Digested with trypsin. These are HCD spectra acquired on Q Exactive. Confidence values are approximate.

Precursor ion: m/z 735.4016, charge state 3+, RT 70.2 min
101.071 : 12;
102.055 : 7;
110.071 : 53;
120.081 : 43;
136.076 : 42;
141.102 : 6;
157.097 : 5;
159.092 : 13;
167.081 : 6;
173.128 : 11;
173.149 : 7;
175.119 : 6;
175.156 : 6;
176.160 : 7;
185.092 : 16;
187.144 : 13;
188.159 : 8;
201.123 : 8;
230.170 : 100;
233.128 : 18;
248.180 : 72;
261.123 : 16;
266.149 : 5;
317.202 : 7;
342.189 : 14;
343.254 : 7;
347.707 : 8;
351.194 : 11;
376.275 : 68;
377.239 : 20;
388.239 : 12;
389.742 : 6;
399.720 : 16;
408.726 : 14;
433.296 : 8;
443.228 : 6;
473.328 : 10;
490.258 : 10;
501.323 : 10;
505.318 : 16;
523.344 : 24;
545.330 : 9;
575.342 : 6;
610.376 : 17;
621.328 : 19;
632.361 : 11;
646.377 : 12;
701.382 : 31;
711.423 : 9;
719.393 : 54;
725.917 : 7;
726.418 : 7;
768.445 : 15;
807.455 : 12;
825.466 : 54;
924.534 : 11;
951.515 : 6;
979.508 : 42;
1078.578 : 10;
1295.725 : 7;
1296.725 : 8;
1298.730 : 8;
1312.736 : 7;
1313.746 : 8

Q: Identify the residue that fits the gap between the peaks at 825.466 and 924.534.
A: With a residue mass of 99.068, valine (V) matches the gap of 99.068.

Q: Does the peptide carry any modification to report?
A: Yes - a TMT 6/10/11-plex tag on the N-terminus and a TMT 6/10/11-plex tag on K17.

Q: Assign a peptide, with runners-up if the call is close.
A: (tmt)-FPASSPYVTTVGGTSFK(tmt)
Conf.: secure, 99%

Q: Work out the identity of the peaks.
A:
376.275,y1
523.344,y2
610.376,y3
711.423,y4
768.445,y5
825.466,y6
924.534,y7
377.239,b1
545.330,b3
632.361,b4
719.393,b5
979.508,b7
1078.578,b8
807.455,y6-H2O
701.382,b5-H2O
951.515,a7
157.097,internal VG
167.081,internal SP-H2O
173.128,internal VT-CO
185.092,internal SP
201.123,internal VT
233.128,internal PY-CO
261.123,internal PY
120.081,imm F
136.076,imm Y
230.170,cleaved tag

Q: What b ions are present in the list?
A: b1, b3, b4, b5, b7 and b8.

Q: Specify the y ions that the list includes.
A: y1, y2, y3, y4, y5, y6 and y7.

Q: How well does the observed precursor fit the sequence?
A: The calculated m/z equals 735.4050; accordingly, the error equals -4.6 ppm.

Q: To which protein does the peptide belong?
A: Tripeptidyl-peptidase 1 (TPP1, A0A669D741), residues 379 to 395.